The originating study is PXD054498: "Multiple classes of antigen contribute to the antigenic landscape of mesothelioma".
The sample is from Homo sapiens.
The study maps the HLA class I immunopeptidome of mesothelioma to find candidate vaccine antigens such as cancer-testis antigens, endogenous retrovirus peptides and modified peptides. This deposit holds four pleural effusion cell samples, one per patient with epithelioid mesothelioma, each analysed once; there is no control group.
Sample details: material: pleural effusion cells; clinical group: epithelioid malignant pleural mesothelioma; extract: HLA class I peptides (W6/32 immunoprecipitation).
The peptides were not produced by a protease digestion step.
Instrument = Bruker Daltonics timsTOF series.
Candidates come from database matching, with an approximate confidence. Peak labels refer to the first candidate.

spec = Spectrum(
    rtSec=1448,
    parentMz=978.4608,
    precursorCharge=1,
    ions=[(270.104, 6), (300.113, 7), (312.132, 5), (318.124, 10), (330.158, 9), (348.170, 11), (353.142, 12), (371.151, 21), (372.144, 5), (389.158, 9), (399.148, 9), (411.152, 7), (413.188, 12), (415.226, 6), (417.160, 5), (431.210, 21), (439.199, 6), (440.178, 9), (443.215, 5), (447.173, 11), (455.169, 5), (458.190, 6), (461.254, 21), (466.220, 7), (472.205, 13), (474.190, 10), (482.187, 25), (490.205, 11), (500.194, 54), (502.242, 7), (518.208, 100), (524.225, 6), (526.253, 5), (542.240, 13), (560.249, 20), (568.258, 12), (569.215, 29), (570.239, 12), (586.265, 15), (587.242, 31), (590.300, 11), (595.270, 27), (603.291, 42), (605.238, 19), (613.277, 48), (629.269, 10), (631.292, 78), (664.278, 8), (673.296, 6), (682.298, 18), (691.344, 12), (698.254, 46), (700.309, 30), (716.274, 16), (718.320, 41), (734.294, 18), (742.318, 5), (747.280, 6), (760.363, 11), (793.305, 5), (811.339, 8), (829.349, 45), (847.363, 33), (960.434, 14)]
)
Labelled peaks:
  348.170 y3 +SEL
  461.254 y4 +I
  590.300 y5 +E
  691.344 y6 +T
  389.158 b4
  518.208 b5 +E
  631.292 b6 +I
  718.320 b7 +S
  847.363 b8 +E
  330.158 y3-18
  760.363 y7-18
  371.151 b4-18
  500.194 b5-18
  613.277 b6-18
  700.309 b7-18
  829.349 b8-18
  490.205 a5
  603.291 a6
  960.434 prec-18
  300.113 internal-EST-18
  318.124 internal-EST
  431.210 internal-STEI
  447.173 internal-ESTE
Likeliest peptide: AESTEISEL
Match confidence: very likely, 95%
Chemical formula: C40H67N9O19; Explained intensity: 57%; Bond coverage: 6 of 8; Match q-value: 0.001; Observed mass: 977.454 Da